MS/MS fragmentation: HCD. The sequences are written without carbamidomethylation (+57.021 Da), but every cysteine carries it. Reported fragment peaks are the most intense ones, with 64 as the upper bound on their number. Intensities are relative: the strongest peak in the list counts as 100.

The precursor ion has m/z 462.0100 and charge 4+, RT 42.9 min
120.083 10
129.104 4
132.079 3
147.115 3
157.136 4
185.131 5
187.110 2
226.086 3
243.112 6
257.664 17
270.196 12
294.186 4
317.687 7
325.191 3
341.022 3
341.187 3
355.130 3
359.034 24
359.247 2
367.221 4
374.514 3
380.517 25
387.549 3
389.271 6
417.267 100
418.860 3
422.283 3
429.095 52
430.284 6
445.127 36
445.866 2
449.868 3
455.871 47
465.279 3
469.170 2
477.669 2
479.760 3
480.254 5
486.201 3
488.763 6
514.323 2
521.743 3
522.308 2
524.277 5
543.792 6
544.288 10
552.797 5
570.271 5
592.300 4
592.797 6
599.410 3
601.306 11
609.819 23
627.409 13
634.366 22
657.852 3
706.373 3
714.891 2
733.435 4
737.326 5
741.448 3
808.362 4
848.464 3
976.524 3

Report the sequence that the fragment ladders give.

The precursor sits at m/z 462.0100 with charge 4+, so the neutral mass is 1844.011 Da.

y ladder (C-terminus first), start = water + proton (19.018):
y1 147.115: +128.097 = K
y2 294.186: +147.071 = F
y3 422.283: +128.097 = K
y5 634.366: +212.083 = possibly D + P
y6 733.435: +99.069 = V
y7 848.464: +115.029 = D
y8 976.524: +128.060 = Q
MH+ - last y ion: 868.49 = an unread stretch

b series, N-terminal residue first, counted from a proton (1.007):
b2 270.196: +269.189 = possibly L/I + R
b3 417.267: +147.071 = F
b4 514.323: +97.056 = P
b5 627.409: +113.086 = L/I
b6 741.448: +114.039 = N

b 741.448 plus y 976.524 differs from the neutral mass plus two protons by 128.05 = Q

Combined: [269.189 Da]FPLNQQDV[212.083 Da]KFK. These steps give only the mass of each gap. Any L could be I.

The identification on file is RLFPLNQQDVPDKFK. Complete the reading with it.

269.189: RL, 269.185 by calculation
212.083: PD, 212.080 by calculation
Its calculated mass is 1843.994 Da, and the precursor gives 1844.011.

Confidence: secure, 99%
Marked peaks: y1 (147.12), y2 (294.19), y3 (422.28), y5 (634.37), y5++ (317.69), y6 (733.44), y6++ (367.22), y7 (848.46), y8 (976.52), y8++ (488.76), y9++ (552.80), y10++ (609.82), y12++ (714.89), b2 (270.20), b3 (417.27), b4 (514.32), b4++ (257.66), b5 (627.41), b6 (741.45), y1-H2O (129.10), y8-H2O++ (479.76), y8-NH3++ (480.25), y9-H2O++ (543.79), y9-NH3++ (544.29), y10-NH3++ (601.31), y11-NH3++ (657.85), y12-NH3++ (706.37), a3 (389.27), a5 (599.41), int. NQ (243.11), int. PLN (325.19), int. PDK (341.19), int. NQQD (486.20), imm. F (120.08)